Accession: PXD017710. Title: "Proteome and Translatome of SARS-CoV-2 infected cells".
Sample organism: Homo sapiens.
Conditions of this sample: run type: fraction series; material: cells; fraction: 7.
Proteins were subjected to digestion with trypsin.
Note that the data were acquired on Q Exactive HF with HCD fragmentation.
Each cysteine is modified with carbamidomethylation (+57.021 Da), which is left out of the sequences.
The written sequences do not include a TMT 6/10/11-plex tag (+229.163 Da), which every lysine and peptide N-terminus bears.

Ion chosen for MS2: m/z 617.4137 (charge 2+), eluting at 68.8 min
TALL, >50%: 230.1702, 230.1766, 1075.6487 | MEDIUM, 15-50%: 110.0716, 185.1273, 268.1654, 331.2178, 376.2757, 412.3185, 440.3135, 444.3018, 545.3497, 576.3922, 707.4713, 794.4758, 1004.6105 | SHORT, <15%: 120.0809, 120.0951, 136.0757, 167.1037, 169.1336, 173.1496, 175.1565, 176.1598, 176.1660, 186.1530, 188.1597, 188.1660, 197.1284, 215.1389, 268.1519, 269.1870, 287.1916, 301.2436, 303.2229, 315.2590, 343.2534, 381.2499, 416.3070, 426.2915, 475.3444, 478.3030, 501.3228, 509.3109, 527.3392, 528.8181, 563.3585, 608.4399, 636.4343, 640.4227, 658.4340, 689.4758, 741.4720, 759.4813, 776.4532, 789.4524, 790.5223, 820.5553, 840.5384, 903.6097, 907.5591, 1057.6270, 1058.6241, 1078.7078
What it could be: {"TITITVK": "99%"}
Mods: only the fixed ones; Monoisotopic mass: 1232.8110 Da; Explained intensity: 39%; Cleavages seen: 6 of 6; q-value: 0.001; Protein match: Leucine-rich repeat transmembrane protein FLRT3 (FLRT3, Q9NZU0); Location: 410-416; Species: Homo sapiens; Precursor neutral mass: 1232.813 Da
Matched peaks:
230.1702,whole tag
303.2229,a1
331.2178,b1
376.2757,y1
416.3070,a2
426.2915,b2-H2O
444.3018,b2
475.3444,y2
527.3392,b3-H2O
545.3497,b3
576.3922,y3
640.4227,b4-H2O
658.4340,b4
689.4758,y4
741.4720,b5-H2O
759.4813,b5
790.5223,y5
840.5384,b6-H2O
903.6097,y6